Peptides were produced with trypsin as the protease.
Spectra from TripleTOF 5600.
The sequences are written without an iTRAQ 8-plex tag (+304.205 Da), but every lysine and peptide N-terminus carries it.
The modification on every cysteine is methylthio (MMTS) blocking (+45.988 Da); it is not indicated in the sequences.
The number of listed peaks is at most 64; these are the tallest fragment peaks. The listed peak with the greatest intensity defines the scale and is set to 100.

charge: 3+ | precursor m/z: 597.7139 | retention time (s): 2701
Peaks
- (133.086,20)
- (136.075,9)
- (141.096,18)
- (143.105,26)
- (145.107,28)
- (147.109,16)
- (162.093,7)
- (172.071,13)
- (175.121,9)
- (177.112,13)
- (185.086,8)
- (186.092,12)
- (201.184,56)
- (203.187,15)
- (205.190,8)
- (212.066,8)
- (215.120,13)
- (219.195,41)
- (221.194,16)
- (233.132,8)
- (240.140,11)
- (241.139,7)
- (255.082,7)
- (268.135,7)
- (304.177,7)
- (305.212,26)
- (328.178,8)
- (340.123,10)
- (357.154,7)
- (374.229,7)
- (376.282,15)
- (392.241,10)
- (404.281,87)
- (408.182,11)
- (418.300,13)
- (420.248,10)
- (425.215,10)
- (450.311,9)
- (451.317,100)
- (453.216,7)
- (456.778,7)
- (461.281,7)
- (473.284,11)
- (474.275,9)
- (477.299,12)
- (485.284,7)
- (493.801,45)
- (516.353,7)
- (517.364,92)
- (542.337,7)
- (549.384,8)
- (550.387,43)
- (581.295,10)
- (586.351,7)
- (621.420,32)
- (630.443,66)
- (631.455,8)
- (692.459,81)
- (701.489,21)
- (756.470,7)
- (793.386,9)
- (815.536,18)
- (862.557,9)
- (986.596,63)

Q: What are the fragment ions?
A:
y1 +K 451.317
y2 +V 550.387
y3 +A 621.420
y4 +A 692.459
y6 +GI 862.557
b1 +V 404.281
b2 +L 517.364
b3 +I 630.443
b4 +A 701.489
b5 +N 815.536
b7 +NG 986.596
a1 376.282
internal NG 172.071
cleaved tag 305.212

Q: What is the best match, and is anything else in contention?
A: VLIANNGIAAVK (confidence 99%)

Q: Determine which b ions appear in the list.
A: b1, b2, b3, b4, b5 and b7.